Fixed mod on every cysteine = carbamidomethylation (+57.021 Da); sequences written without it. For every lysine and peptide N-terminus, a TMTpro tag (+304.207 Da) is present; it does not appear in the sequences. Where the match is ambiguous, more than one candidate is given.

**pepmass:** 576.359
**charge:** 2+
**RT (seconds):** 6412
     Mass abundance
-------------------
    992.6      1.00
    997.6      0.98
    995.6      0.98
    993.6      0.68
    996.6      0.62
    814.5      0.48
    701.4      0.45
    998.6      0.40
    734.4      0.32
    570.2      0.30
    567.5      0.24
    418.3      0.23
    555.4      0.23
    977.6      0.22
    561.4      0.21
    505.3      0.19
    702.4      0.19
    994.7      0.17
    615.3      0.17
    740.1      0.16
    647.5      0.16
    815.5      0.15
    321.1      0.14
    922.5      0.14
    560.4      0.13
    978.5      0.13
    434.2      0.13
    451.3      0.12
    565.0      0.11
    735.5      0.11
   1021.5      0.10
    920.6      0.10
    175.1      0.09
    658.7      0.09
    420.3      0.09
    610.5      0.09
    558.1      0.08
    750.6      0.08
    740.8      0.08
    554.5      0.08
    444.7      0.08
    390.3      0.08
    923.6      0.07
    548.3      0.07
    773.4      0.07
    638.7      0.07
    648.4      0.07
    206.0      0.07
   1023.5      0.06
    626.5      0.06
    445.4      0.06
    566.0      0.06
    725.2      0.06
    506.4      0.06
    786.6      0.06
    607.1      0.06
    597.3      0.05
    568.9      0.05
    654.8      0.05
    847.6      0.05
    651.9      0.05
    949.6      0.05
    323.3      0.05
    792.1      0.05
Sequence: LSPVLYR
Assignment confidence: very likely
Mods: only the fixed ones | Molecular formula: C48[13C]7H91N11[15N]2O13 | Calculated monoisotopic mass: 1150.7035 Da | Backbone bonds with an ion: 5 of 6 | Observed mass: 1150.703 Da | Stretches of unproven order: P3-V4
Assignments:
175.1 → y1
451.3 → y3
647.5 → y5
734.4 → y6
418.3 → b1
505.3 → b2
701.4 → b4
814.5 → b5
977.6 → b6
321.1 → y2-17
434.2 → y3-17
390.3 → a1
949.6 → a6
567.5 → precursor-18^2+
506.4 → b2 iso1
648.4 → y5 iso1
702.4 → b4 iso1
735.5 → y6 iso1
815.5 → b5 iso1
978.5 → b6 iso1

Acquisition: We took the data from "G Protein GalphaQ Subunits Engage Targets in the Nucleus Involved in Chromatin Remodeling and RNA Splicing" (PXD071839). The sample was obtained from Homo sapiens. Sample conditions: strain: HEK293A; material: cells; extract: streptavidin pulldown of biotinylated proteins; multiplexed conditions: Galphaq(Q209L)-TurboID, Galphaq(wild type)-TurboID, TurboID-CaaX control. Peptides were generated by digestion with trypsin. Recorded with CID fragmentation (instrument: Orbitrap Fusion). Fragment tolerance: 0.5 m/z.